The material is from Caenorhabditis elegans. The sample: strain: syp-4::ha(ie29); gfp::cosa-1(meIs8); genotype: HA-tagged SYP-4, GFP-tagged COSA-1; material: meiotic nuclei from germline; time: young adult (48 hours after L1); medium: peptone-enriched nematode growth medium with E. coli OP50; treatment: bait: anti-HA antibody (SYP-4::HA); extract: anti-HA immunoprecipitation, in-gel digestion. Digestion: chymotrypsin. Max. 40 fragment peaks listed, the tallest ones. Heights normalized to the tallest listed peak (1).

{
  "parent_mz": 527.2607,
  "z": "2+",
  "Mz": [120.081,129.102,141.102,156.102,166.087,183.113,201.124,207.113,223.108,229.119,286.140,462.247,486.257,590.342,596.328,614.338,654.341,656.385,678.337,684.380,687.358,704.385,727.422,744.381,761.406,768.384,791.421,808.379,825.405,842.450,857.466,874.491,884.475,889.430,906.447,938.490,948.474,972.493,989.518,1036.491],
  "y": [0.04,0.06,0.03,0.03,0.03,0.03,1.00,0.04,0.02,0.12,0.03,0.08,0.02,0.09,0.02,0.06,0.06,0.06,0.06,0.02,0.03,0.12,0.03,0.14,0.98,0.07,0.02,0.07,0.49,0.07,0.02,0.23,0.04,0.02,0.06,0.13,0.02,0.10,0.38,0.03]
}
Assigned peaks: 166.087 y1 +F, 223.108 y2 +G, 654.341 y5 +KRM[Oxidation], 768.384 y6 +N, 825.405 y7 +G, 938.490 y8 +I, 229.119 b2 +DI, 286.140 b3 +G, 684.380 b6 +NKR, 462.247 y4-CH4SO, 590.342 y5-CH4SO, 704.385 y6-CH4SO, 761.406 y7-CH4SO, 808.379 y7-NH3, 874.491 y8-CH4SO, 201.124 a2, 656.385 a6, 120.081 immonium F
Top candidate: DIGNKRM[Oxidation]GF 99%
Chemical formula: C44H72N14O14S | Precursor mass error: -0.4 ppm | Protein match: Aspartic protease 6 (asp-6, O01530) | Position in protein: 375-383 | Organism: Caenorhabditis elegans | Precursor neutral mass: 1052.507 Da | Order not shown by the fragments: K5-R6